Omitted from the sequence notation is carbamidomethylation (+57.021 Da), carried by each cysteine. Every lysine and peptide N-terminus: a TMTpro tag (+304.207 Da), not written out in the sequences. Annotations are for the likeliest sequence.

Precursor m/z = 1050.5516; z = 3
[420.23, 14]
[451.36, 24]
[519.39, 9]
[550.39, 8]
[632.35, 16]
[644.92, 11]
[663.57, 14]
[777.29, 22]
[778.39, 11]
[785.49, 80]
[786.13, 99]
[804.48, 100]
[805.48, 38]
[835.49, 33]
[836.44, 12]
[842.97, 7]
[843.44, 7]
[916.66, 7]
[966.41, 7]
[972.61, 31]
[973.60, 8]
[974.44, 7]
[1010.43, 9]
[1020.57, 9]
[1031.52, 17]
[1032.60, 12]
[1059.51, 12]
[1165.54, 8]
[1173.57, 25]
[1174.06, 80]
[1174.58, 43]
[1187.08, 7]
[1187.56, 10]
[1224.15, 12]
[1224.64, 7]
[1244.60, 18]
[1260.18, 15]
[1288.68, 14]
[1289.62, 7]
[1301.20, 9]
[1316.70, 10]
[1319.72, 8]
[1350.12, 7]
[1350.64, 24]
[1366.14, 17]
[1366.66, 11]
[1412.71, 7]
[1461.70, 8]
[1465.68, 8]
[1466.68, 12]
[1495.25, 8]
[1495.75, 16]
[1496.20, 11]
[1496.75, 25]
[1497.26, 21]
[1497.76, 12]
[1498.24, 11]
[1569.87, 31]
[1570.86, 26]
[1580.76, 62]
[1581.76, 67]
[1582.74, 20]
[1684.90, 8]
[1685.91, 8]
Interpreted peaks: y1 +K 451.36, y2 +V 550.39, y3 +L 663.57, y5 +GD 835.49, y6 +H 972.61, y8 +QS 1187.56, y9 +T 1288.68, y9 2+ 644.92, y12 +PAL 1569.87, y12 2+ 785.49, y13 +D 1684.90, y13 2+ 842.97, y14 2+ +F 916.66, y15 2+ +V 966.41, y19 2+ 1174.06, y23 2+ 1366.14, b1 +D 420.23, b2 +V 519.39, b3 +I 632.35, b5 +GD 804.48, b11 1465.68, b12 +D 1580.76, b23 2+ 1350.64, b8 or y7 1059.51, b5 13C 805.48, y5 13C 836.44, y6 13C 973.60, y9 13C 1289.62, y12 13C 1570.86, b12 13C 1581.76, y13 13C 1685.91
Rank 1: DVIGDPASCVFDPALTQSHGDLVK (99%)
Formula: C126[13C]14H223N31[15N]4O44S
Theoretical neutral mass: 3148.6360 Da
Explained intensity: 60%
Bonds covered: 15 of 23
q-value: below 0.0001
From protein: NAD-dependent glyceraldehyde-3-phosphate dehydrogenase (KY5_7208, A0A291QL37)
Taxon: Streptomyces formicae
Precursor neutral mass: 3148.633 Da
Stretches of unproven order: G4-D5, P6-C9, P13-L15, Q17-S18, G20-D21

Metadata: Taxonomy: Streptomyces formicae. Conditions of this sample: material: whole-cell biomass; medium: SFM agar; time: 5 days growth. Proteins were cut into peptides with trypsin. How were the spectra acquired? On Orbitrap Eclipse, using CID. Low-resolution MS/MS; allow 0.5 m/z on fragment masses.